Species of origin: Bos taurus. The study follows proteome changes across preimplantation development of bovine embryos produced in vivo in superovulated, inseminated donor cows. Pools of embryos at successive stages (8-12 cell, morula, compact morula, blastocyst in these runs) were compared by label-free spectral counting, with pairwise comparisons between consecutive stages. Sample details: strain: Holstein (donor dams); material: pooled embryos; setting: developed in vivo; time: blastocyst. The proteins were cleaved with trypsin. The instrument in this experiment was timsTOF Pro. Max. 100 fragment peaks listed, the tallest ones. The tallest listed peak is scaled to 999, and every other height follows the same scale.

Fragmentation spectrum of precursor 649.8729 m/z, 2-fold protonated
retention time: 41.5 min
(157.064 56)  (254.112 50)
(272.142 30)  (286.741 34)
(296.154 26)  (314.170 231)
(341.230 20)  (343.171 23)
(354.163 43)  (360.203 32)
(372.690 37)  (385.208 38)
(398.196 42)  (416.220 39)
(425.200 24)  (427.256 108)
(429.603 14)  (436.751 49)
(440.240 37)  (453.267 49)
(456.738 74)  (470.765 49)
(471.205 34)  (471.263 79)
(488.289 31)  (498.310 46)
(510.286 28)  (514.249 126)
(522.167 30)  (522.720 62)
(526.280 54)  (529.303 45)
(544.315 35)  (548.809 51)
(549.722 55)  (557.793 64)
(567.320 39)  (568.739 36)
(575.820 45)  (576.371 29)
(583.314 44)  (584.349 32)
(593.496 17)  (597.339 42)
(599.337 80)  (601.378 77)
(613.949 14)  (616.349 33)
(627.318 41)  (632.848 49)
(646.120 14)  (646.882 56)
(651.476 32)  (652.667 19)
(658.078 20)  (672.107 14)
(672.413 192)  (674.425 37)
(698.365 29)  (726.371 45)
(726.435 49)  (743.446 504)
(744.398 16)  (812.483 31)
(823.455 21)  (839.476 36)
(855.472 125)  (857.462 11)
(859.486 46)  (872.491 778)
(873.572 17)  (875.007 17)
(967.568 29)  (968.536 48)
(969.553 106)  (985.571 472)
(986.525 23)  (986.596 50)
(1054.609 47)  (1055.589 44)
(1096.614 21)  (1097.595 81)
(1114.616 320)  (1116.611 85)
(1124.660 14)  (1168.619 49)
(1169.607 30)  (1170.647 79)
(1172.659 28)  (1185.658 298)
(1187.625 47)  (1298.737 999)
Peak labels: 1298.74 -> p, 872.49 -> y8, 743.45 -> y7, 985.57 -> y9, 1114.62 -> y10, 1185.66 -> y11, 314.17 -> b3, 672.41 -> y6, 855.47 -> y8-NH3, 427.26 -> b4, 1097.60 -> y10-NH3, 471.26 -> y4-NH3, 601.38 -> y5, 548.81 -> y10-H2O^2, 436.75 -> y8^2, 726.44 -> y7-NH3, 1168.62 -> y11-NH3, 968.54 -> y9-NH3, 385.21 -> LEAA internal, 584.35 -> y5-NH3, 488.29 -> y4, 698.37 -> b7, 967.57 -> b9, 1096.61 -> y10-H2O, 341.23 -> ALR internal
Candidate: LAELEAALRNAK (confidence 0.99)
PTMs: none
Chemical formula: C56H99N17O18
Error: -3.2 ppm
Matched intensity: 64%
Backbone bonds with an ion: 9 of 11
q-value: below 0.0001
Stretches of unproven order: N10-K12